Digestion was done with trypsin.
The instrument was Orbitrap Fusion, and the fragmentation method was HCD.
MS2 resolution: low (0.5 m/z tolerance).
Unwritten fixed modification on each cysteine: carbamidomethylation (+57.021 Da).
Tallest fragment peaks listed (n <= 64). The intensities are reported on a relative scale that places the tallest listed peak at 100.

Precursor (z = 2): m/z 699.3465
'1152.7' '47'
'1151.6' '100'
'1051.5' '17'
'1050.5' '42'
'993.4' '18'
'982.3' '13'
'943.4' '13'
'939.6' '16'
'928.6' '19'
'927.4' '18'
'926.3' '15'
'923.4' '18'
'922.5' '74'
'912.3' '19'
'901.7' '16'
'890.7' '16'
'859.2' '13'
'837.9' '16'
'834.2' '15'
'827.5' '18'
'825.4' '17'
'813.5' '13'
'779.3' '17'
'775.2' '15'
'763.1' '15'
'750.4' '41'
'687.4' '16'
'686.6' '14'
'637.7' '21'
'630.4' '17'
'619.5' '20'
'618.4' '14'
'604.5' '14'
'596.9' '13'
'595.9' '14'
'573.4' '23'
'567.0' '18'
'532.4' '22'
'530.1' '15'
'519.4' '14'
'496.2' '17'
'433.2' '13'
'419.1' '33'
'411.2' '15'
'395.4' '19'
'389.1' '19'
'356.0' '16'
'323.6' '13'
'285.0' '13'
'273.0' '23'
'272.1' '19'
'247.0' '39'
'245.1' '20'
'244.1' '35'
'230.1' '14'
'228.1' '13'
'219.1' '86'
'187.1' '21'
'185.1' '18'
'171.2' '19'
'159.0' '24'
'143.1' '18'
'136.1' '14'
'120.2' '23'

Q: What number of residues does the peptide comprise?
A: Number of residues: 13.

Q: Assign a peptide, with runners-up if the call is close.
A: FVTGAGDMSIFPR
Est. probability: 0.99

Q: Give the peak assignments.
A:
- a2, 219.1
- b2, 247.0
- y2, 272.1
- y3, 419.1
- y7 2+, 433.2
- y4, 532.4
- y5, 619.5
- b7-H2O, 630.4
- y6, 750.4
- b8, 779.3
- y8, 922.5
- y8 13C, 923.4
- y9, 993.4
- y10, 1050.5
- y10 13C, 1051.5
- y11, 1151.6
- y11 13C, 1152.7

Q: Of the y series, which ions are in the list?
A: y2, y3, y4, y5, y6, y7, y8, y9, y10 and y11.

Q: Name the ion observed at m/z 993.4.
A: The peak at m/z 993.4 is the ion y9, which here means the last 9 residues (AGDMSIFPR), charge 1+.